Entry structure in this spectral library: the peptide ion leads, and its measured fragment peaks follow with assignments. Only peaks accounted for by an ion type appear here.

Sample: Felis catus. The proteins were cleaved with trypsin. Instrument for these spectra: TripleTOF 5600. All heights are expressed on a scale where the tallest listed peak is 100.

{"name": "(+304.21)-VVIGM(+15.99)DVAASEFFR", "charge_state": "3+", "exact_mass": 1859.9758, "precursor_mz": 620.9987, "msms": {"158.094": [8, "y1-NH3"],"175.117": [19, "y1"],"199.070": [4, "internal SE-H2O"],"205.066": [9, "internal GM(+15.99)"],"217.080": [9, "internal SE"],"263.070": [7, "internal M(+15.99)D"],"267.149": [7, "internal FF-CO"],"295.144": [5, "internal FF"],"305.160": [13, "y2-NH3"],"305.210": [12, "intact tag"],"320.092": [20, "internal GM(+15.99)D"],"322.183": [4, "y2"],"376.288": [6, "a1"],"404.280": [100, "b1"],"433.173": [6, "internal IGM(+15.99)D"],"452.230": [9, "y3-NH3"],"469.257": [24, "y3"],"475.353": [7, "a2"],"503.351": [94, "b2"],"588.447": [5, "a3"],"598.299": [8, "y4"],"616.425": [27, "b3"],"667.325": [5, "y5-H2O"],"673.454": [25, "b4"],"685.320": [19, "y5"],"827.398": [60, "y7"],"926.490": [11, "y8"],"935.509": [12, "b6"],"1041.500": [11, "y9"]}}
Match confidence: 99%

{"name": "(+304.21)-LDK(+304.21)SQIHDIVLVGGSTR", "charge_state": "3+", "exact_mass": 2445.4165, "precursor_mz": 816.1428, "msms": {"110.072": [37, "H immonium"],"175.120": [34, "y1"],"305.214": [44, "intact tag"],"328.188": [21, "internal DIV"],"366.179": [26, "internal IHD"],"418.298": [74, "b1"],"420.228": [21, "y4"],"460.209": [24, "y5-NH3"],"477.246": [55, "y5"],"533.314": [60, "b2"],"576.302": [35, "y6"],"577.325": [44, "y11^2"],"590.853": [47, "b5^2"],"689.389": [100, "y7"],"715.927": [24, "b7^2"],"773.450": [56, "b8^2"],"788.466": [61, "y8"],"879.522": [31, "b10^2"],"901.547": [73, "y9"],"1016.562": [71, "y10"],"1153.637": [61, "y11"],"1265.802": [29, "a6"],"1266.714": [26, "y12"],"1293.806": [24, "b6"]}}
Match confidence: 99%

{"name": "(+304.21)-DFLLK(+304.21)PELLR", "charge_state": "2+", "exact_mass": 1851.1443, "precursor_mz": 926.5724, "msms": {"175.120": [22, "y1"],"305.210": [16, "intact tag"],"401.287": [23, "y3"],"420.239": [100, "b1"],"539.320": [10, "a2"],"567.301": [30, "b2"],"627.373": [63, "y5"],"652.394": [10, "a3"],"680.390": [43, "b3"],"716.962": [30, "y9^2"],"793.462": [35, "b4"],"1059.697": [29, "y6"],"1172.780": [31, "y7"],"1225.770": [17, "b5"],"1285.856": [22, "y8"],"1432.927": [61, "y9"]}}
Match confidence: 99%

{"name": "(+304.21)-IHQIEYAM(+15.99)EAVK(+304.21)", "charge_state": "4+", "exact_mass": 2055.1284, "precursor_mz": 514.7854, "msms": {"110.072": [80, "H immonium"],"136.076": [49, "Y immonium"],"305.211": [52, "intact tag"],"418.290": [46, "b1"],"451.314": [100, "y1"],"550.387": [19, "y2"],"555.363": [63, "b2"],"683.405": [53, "b3"],"907.522": [17, "b5-H2O"],"925.537": [44, "b5"],"1159.640": [31, "b7"]}}
Match confidence: 99%

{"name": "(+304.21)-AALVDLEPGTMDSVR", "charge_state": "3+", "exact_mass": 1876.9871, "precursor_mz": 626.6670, "msms": {"155.080": [12, "internal PG"],"175.117": [41, "y1"],"215.102": [10, "internal VD"],"256.129": [14, "internal PGT"],"305.209": [14, "intact tag"],"361.216": [57, "y3"],"376.245": [67, "b1"],"419.292": [12, "a2"],"447.282": [85, "b2"],"476.247": [14, "y4"],"502.191": [8, "internal PGTMD"],"532.373": [17, "a3"],"560.365": [73, "b3"],"607.273": [13, "y5"],"659.428": [18, "b4"],"708.345": [11, "y6"],"747.340": [8, "y7-H2O"],"765.349": [46, "y7"],"774.465": [96, "b5"],"844.387": [15, "y8-H2O"],"862.411": [100, "y8"],"991.462": [8, "y9"]}}
Match confidence: 99%